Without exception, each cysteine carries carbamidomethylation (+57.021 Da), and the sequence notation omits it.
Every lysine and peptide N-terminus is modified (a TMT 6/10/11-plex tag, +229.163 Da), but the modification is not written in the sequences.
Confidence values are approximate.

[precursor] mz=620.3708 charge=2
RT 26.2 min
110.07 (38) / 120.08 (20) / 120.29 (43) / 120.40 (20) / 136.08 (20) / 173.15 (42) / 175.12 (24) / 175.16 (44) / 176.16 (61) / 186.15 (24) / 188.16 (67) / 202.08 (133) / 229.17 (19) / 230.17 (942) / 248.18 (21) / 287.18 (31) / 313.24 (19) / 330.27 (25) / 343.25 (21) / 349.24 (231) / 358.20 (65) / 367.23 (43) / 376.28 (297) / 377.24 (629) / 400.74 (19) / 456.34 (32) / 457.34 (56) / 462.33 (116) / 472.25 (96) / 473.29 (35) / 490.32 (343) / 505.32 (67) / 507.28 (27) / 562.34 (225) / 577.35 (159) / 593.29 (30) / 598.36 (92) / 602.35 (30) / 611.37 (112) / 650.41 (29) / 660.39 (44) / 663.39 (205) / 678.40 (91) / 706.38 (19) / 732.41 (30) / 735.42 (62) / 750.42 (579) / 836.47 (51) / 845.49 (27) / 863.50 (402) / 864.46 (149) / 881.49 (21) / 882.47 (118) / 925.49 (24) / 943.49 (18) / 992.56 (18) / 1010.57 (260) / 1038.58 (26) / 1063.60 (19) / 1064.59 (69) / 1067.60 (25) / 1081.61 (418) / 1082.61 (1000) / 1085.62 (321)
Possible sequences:
1. FISTGEK (very high)
Elemental formula: C51[13C]8H96N10[15N]2O16; Calculated mass: 1238.7276 Da; Intensity explained: 58%; Backbone bonds with an ion: 6 of 6; Observed mass: 1238.727 Da
Matched peaks:
110.07 (38) unknown / 120.08 (20) immonium F / 120.29 (43) unknown / 120.40 (20) unknown / 136.08 (20) unknown / 173.15 (42) unknown / 175.12 (24) unknown / 175.16 (44) unknown / 176.16 (61) unknown / 186.15 (24) unknown / 188.16 (67) unknown / 202.08 (133) unknown / 229.17 (19) unknown / 230.17 (942) cleaved tag / 248.18 (21) unknown / 287.18 (31) unknown / 313.24 (19) unknown / 330.27 (25) unknown / 343.25 (21) unknown / 349.24 (231) a(1) / 358.20 (65) unknown / 367.23 (43) unknown / 376.28 (297) y(1) / 377.24 (629) b(1) / 400.74 (19) unknown / 456.34 (32) unknown / 457.34 (56) unknown / 462.33 (116) a(2) / 472.25 (96) unknown / 473.29 (35) unknown / 490.32 (343) b(2) / 505.32 (67) y(2) / 507.28 (27) unknown / 562.34 (225) y(3) / 577.35 (159) b(3) / 593.29 (30) unknown / 598.36 (92) unknown / 602.35 (30) unknown / 611.37 (112) parent-H2O^2 / 650.41 (29) a(4) / 660.39 (44) b(4)-H2O / 663.39 (205) y(4) / 678.40 (91) b(4) / 706.38 (19) unknown / 732.41 (30) y(5)-H2O / 735.42 (62) b(5) / 750.42 (579) y(5) / 836.47 (51) a(6) / 845.49 (27) y(6)-H2O / 863.50 (402) y(6) / 864.46 (149) b(6) / 881.49 (21) unknown / 882.47 (118) unknown / 925.49 (24) unknown / 943.49 (18) unknown / 992.56 (18) unknown / 1010.57 (260) unknown / 1038.58 (26) unknown / 1063.60 (19) unknown / 1064.59 (69) unknown / 1067.60 (25) unknown / 1081.61 (418) unknown / 1082.61 (1000) unknown / 1085.62 (321) unknown

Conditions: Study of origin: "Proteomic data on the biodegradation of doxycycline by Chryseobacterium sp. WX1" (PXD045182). Source species: Chryseobacterium sp. P567. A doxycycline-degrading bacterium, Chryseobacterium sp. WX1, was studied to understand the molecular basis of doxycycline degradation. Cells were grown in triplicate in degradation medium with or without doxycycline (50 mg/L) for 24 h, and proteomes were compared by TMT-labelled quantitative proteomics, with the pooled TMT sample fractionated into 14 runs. Cells lysed in 8 M urea/1% SDS with sonication, BCA quantified, reduced, alkylated, digested; peptides TMT-labelled, pooled, fractionated by high-pH C18 UPLC; fractions analysed on Orbitrap Exploris 480. Experimental condition: strain: WX1; material: cells; time: 24 h; medium: doxycycline degradation medium. Protease for the digest: trypsin. Instrument: Orbitrap Exploris 480 (fragmentation by HCD).